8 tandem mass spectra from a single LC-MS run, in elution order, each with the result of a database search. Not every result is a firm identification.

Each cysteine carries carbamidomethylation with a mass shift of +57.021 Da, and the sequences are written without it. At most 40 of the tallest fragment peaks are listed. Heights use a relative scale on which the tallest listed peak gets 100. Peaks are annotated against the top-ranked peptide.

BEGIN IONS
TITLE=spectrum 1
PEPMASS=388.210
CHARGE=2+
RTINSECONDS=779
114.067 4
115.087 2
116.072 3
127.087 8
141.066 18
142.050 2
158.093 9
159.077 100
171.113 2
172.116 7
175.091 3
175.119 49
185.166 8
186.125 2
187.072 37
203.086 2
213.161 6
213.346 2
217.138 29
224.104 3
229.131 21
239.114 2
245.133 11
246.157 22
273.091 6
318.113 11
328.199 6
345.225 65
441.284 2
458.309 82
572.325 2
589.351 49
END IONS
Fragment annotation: 175.12 y1 +R, 246.16 y2 +A, 345.23 y3 +V, 458.31 y4 +L, 589.35 y5 +M, 187.07 b2 +DA, 318.11 b3 +M, 158.09 y1-NH3, 229.13 y2-NH3, 328.20 y3-NH3, 441.28 y4-NH3, 572.33 y5-NH3, 159.08 a2, 171.11 internal VA, 175.09 internal AM-CO, 185.17 internal LV-CO, 203.09 internal AM, 213.16 internal LV, 217.14 internal ML-CO, 245.13 internal ML
Candidate: DAMLVAR (0.99)

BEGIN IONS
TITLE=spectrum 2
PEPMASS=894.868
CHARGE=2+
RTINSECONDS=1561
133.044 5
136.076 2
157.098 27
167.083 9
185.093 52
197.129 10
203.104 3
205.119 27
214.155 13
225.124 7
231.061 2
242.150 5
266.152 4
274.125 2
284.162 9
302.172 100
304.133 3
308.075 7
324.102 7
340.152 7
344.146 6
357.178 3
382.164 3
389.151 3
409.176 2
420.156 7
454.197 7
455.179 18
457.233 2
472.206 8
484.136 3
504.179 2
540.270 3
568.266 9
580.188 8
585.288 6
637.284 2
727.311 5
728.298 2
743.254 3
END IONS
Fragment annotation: 205.12 y2 +SV, 302.17 y3 +P, 242.15 b2 +QL, 357.18 b3 +D, 472.21 b4 +D, 585.29 b5 +L, 284.16 y3-H2O, 225.12 b2-NH3, 340.15 b3-NH3, 454.20 b4-H2O, 455.18 b4-NH3, 568.27 b5-NH3, 727.31 b6-H2O, 728.30 b6-NH3, 214.16 a2, 157.10 internal PS-CO, 167.08 internal PS-H2O, 185.09 internal PS, 231.06 internal DD, 274.13 internal LC, 308.08 internal CM(+15.99), 324.10 internal CY, 344.15 internal LDD, 389.15 internal DLC, 420.16 internal M(+15.99)TGN, 457.23 internal LDDL, 484.14 internal CYC, 504.18 internal DDLC, 133.04 Imm-C(cam), 136.08 Imm-Y
Candidate: QLDDLCYCM(+15.99)TGNPSV (0.90)

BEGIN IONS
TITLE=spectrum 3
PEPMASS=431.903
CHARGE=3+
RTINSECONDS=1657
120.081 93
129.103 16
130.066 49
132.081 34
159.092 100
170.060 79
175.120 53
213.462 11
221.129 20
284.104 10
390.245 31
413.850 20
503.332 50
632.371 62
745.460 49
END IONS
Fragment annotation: 175.12 y1 +R, 390.25 y3 +SK, 503.33 y4 +L, 632.37 y5 +E, 745.46 y6 +I, 284.10 b2-NH3, 120.08 Imm-F, 159.09 Imm-W
Candidate: WNTFIELSKR (0.99)

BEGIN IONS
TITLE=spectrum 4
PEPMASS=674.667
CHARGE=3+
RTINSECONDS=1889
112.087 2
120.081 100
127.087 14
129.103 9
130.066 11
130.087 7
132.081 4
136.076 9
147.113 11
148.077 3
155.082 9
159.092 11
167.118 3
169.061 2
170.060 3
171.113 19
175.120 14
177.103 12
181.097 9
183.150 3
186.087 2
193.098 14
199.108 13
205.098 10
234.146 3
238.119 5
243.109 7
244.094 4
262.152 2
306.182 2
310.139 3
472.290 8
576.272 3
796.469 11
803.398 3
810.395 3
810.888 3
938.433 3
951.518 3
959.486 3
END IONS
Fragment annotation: 175.12 y1 +R, 262.15 y2 +S, 472.29 y4 +PI, 796.47 y7 +PVQ, 205.10 b2 +FG, 177.10 a2, 127.09 internal GP-CO, 155.08 internal GP, 171.11 internal PT-CO, 181.10 internal PT-H2O, 199.11 internal PT, 112.09 Imm-R-NH3, 120.08 Imm-F, 136.08 Imm-Y
Candidate: FGPTEYCNTRPVQPISR (0.90)

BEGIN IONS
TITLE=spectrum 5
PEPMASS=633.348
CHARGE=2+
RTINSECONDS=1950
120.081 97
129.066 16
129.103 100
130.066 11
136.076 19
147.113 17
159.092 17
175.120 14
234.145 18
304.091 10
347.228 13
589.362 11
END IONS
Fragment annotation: 147.11 y1 +K, 234.15 y2 +S, 347.23 y3 +L, 589.36 y5 +IE, 129.10 y1-H2O, 120.08 Imm-F, 159.09 Imm-W
Candidate: KWNTFIELSK (0.90)

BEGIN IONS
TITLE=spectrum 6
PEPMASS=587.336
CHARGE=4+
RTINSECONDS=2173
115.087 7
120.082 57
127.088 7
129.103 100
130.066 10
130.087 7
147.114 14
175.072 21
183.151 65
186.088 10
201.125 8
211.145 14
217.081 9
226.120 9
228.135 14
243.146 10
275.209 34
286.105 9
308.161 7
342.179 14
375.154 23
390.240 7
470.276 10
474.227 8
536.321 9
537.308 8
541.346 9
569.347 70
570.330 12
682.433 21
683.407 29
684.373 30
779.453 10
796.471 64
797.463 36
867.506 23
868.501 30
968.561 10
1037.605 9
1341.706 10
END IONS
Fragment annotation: 147.11 y1 +K, 275.21 y2 +K, 536.32 y4 +FN, 867.51 y7 +ALF, 1037.61 y9 +AV, 470.28 b5, 569.35 b6 +V, 682.43 b7 +I, 796.47 b8 +N, 129.10 y1-H2O, 130.09 y1-NH3, 211.15 b2-NH3, 779.45 b8-NH3, 541.35 a6, 342.18 internal VGQG, 375.15 internal SSEA, 120.08 Imm-F
Candidate: KVGQGVINPLSSEAVALFFNKK (0.90)

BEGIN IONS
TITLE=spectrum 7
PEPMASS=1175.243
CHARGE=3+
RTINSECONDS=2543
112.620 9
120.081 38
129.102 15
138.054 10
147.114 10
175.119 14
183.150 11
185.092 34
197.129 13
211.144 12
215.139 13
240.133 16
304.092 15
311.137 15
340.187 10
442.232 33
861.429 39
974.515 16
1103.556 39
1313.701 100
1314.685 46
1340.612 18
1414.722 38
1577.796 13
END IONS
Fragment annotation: 147.11 y1 +K, 861.43 y7, 974.52 y8 +I, 1103.56 y9 +E, 1313.70 y11 +PI, 1414.72 y12 +T, 1577.80 y13 +Y, 129.10 y1-H2O, 240.13 b3-H2O, 442.23 b5-H2O, 183.15 internal PI-CO, 197.13 internal LT-H2O, 211.14 internal PI, 215.14 internal LT, 311.14 internal FY, 340.19 internal PIE, 120.08 Imm-F
Candidate: GSLTTPPCFDHVTWTVFYTPIEISQEQIEK (0.60); alternatively anything else (0.40)

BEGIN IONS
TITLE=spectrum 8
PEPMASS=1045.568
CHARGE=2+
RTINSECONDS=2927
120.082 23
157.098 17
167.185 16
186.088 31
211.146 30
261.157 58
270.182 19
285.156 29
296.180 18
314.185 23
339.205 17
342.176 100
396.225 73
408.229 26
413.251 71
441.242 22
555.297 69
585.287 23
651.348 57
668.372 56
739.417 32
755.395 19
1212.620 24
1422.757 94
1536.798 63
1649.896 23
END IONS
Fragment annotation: 261.16 y2 +NK, 408.23 y3 +F, 555.30 y4 +F, 739.42 y6 +AL, 1212.62 y11, 1536.80 y14 +NPL, 1649.90 y15 +I, 157.10 b2 +VG, 285.16 b3 +Q, 342.18 b4 +G, 441.24 b5 +V, 668.37 b7 +IN, 1422.76 b15, 651.35 b7-NH3, 314.19 a4, 413.25 a5, 186.09 internal GQ, 211.15 internal PL, 270.18 internal GVI, 585.29 internal PLSSEA, 120.08 Imm-F
Candidate: VGQGVINPLSSEAVALFFNK (0.99)

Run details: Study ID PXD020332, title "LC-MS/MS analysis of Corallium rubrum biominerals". Sample: Corallium rubrum. Sample conditions: material: sclerites; extract: insoluble organic matrix (acetic acid insoluble); setting: aquarium-cultured colonies, 18 °C seawater. Digestion of the proteins employed trypsin. What were the spectra measured on? Q Exactive HF.